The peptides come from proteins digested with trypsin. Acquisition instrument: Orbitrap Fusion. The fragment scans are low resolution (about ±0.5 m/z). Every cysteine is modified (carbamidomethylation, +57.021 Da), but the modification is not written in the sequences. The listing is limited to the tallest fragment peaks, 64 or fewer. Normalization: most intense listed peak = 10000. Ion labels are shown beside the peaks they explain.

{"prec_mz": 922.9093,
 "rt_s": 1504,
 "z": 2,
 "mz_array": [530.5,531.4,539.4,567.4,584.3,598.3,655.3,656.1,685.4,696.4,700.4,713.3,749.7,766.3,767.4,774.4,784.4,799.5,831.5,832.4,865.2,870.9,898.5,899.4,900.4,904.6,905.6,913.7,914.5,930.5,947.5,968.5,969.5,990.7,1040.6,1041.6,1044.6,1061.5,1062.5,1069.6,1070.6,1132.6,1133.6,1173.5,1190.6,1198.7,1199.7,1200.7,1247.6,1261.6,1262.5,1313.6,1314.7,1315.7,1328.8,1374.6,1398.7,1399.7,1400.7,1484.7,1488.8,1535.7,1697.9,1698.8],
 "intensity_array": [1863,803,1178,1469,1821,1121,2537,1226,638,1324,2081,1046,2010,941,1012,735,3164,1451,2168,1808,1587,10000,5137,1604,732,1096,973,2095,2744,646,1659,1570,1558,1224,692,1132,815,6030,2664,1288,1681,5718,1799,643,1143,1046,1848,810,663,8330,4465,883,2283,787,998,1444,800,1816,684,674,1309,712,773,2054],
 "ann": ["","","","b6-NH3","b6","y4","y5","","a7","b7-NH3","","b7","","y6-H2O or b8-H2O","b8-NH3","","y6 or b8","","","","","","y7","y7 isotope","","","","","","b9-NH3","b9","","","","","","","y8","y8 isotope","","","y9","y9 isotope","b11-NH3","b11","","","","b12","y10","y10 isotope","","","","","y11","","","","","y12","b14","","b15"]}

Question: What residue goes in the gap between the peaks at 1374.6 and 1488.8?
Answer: A gap of 114.2 fits asparagine (N), residue mass 114.0.

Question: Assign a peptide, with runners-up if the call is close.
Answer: AGVENIEAYNEGCQYK
Estimated probability: 99%

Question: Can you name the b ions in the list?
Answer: b6, b7, b9, b11, b12, b14 and b15.

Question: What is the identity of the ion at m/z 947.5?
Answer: Assignment for m/z 947.5: b9, i.e. the first 9 residues (AGVENIEAY), charge 1+.